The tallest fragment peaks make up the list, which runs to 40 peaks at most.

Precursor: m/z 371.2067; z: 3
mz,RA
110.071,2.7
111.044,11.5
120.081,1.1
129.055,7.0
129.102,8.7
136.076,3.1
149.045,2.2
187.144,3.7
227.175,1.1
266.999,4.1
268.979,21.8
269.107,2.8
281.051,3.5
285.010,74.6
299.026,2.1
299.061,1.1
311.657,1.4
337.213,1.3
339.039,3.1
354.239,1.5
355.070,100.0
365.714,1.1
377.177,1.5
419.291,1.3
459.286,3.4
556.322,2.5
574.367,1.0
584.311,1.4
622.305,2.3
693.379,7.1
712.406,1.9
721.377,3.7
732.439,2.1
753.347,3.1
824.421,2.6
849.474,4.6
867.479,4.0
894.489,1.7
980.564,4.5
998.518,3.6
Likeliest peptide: MHVRDNVKI - 0.90
Formula: C47H82N16O13S | Monoisotopic mass: 1110.5968 Da | Precursor mass error: +1.3 ppm | Share of listed intensity explained: 5% | Cleavages seen: 3 of 8 | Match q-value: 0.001 | Species: Homo sapiens | Measured neutral mass: 1110.598 Da | Order not fixed by the main ion series: V3-N6, V7-I9
Identified fragments:
- H immonium, 110.071
- b2+, 269.107
- b6++, 377.177
- b6+, 753.347
- y8+, 980.564

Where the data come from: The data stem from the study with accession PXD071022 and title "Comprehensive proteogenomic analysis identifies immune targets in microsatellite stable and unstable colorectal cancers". Sample origin: Homo sapiens. The sample: material: primary tumor tissue (colon); clinical group: colorectal adenocarcinoma; extract: HLA class I peptides (W6/32 immunoprecipitation). No digest: the peptides were measured without adding a protease. What were the spectra measured on? Orbitrap Ascend.